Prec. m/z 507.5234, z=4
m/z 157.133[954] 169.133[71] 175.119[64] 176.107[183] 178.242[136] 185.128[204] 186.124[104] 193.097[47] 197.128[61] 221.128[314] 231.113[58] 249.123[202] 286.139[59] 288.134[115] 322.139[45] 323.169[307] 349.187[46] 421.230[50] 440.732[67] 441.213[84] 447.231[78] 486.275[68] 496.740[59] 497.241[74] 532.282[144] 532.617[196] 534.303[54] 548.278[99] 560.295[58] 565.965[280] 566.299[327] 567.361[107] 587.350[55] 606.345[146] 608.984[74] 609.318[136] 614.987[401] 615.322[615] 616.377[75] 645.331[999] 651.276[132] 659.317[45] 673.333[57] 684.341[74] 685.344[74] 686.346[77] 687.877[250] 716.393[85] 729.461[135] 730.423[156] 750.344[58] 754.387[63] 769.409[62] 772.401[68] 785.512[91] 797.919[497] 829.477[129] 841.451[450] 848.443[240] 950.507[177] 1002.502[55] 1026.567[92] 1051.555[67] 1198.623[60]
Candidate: AIFTGYYGKGKPVPTQGSR 99%
Modified residues: none
Calculated mass: 2026.0636 Da
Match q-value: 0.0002
From protein: 2',3'-cyclic-nucleotide 3'-phosphodiesterase (CNP, P09543)
Protein positions: 392-410
Species: Homo sapiens
Neutral mass: 2026.064 Da
Assigned peaks: a2 (157.133); int. PV-CO (169.133); y1 (175.119); b2 (185.128); int. GK (186.124); int. PV (197.128); int. FT-CO (221.128); int. FT-H2O (231.113); int. FT (249.123); int. TGY (322.139); y6^2 (323.169); int. YGK (349.187); y8^2 (421.230); y4 (447.231); y15^3 (532.282); y15^3 iso1 (532.617); y5 (548.278); y16^3 (565.965); y16^3 iso1 (566.299); y12^2 (606.345); y17^3 (614.987); y17^3 iso1 (615.322); y6 (645.331); y13^2 (687.877); y14^2 (769.409); y15^2 (797.919); y8 (841.451); y16^2 (848.443); y10 (1026.567)

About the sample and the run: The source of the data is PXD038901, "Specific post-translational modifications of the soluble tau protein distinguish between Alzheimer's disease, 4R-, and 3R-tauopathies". Source species: Homo sapiens. Recorded for this sample: material: post mortem brain cortex. Digestion: trypsin. Acquisition: HCD on Orbitrap Fusion Lumos.